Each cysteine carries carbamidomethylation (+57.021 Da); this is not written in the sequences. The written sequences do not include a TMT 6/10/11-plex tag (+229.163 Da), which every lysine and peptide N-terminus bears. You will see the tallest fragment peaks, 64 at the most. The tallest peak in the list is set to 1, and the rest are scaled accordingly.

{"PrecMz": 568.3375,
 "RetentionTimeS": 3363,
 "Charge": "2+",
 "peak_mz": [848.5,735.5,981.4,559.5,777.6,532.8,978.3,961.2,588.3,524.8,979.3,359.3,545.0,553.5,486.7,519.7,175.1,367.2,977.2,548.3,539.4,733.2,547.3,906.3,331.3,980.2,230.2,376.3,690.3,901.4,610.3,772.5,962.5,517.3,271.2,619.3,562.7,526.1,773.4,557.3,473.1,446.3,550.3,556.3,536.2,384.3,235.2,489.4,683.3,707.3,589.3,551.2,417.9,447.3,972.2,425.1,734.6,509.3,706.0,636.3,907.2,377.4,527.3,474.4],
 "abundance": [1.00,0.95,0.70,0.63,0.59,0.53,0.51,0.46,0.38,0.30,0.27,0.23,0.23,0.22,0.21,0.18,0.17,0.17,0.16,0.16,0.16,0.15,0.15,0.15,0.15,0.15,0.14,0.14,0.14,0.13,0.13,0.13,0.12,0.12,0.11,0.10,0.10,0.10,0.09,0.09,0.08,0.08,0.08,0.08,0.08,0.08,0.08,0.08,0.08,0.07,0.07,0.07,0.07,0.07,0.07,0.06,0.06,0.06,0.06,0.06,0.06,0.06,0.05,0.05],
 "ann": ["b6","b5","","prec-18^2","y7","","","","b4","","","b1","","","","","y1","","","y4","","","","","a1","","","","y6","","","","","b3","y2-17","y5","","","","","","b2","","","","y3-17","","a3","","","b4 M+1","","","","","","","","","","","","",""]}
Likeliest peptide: ESAAFLLR - very strong
Precursor error: +0.4 ppm | Share of listed intensity explained: 41%

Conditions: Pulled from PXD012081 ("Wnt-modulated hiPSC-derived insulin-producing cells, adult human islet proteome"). Species sampled: Homo sapiens. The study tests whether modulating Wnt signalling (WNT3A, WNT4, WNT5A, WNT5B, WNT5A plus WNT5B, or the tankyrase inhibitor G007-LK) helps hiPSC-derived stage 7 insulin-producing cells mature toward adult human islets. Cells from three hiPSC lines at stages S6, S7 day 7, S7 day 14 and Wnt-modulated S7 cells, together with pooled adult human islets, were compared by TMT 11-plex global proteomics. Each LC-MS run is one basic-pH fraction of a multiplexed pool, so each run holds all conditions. Recorded for this sample: run type: fraction series; material: hiPSC-derived pancreatic endocrine cells and adult pancreatic islets (mixed in TMT pool); extract: basic pH reversed-phase peptide fraction. The digestion used trypsin. Mass spectrometer Orbitrap Fusion, fragmentation CID. MS2 resolution: low (0.5 m/z tolerance).